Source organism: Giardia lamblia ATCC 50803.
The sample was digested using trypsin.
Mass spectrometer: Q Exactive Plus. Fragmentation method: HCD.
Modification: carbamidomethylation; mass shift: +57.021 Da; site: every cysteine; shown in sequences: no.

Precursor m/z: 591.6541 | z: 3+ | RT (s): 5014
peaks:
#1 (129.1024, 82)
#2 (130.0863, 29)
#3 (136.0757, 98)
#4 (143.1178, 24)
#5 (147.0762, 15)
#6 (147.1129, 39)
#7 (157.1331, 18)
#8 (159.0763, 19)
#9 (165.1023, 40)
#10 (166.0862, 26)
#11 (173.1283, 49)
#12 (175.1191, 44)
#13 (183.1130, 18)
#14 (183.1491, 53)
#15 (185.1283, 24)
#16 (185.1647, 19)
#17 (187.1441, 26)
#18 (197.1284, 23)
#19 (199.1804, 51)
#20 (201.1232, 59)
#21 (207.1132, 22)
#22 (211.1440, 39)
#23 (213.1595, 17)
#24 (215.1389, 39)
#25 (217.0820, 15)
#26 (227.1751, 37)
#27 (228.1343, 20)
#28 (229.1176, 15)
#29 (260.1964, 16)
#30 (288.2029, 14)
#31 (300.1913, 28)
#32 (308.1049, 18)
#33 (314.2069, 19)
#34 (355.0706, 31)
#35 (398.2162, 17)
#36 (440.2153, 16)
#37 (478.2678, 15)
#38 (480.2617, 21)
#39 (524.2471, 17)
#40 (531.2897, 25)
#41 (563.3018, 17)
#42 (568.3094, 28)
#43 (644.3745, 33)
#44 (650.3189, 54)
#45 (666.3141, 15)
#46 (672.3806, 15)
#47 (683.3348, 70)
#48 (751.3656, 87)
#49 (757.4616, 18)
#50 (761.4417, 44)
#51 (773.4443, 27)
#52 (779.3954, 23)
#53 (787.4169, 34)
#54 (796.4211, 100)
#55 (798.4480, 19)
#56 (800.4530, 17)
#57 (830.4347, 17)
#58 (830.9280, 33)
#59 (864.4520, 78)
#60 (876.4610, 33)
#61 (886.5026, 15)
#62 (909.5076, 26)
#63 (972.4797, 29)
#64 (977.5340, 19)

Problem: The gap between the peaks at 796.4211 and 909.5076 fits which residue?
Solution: The gap equals 113.0865 and corresponds to leucine or isoleucine (L/I), which has a residue mass of 113.0841.

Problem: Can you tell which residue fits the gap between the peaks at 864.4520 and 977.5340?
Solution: The difference is 113.0820, which corresponds to leucine or isoleucine (L/I), residue mass 113.0841.

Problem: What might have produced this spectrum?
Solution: DLKPDNILLTGDSMIK, probability 0.99

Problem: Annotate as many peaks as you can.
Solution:
- 129.1024: y1-H2O
- 130.0863: y1-NH3
- 147.1129: y1
- 201.1232: a2
- 229.1176: b2
- 260.1964: y2
- 440.2153: internal PDNI
- 478.2678: y4
- 480.2617: y9-H2O^2
- 650.3189: y6
- 666.3141: b6-NH3
- 683.3348: b6
- 751.3656: y7
- 779.3954: b7-NH3
- 796.4211: b7
- 864.4520: y8
- 909.5076: b8
- 977.5340: y9

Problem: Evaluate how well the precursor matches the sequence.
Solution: With a calculated m/z of 591.6536, the error comes to +0.8 ppm.

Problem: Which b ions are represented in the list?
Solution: b2, b6, b7 and b8.

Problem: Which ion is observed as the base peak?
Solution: m/z: 796.4211 | Ion: b7 | Description: the first 7 residues (DLKPDNI), charge 1+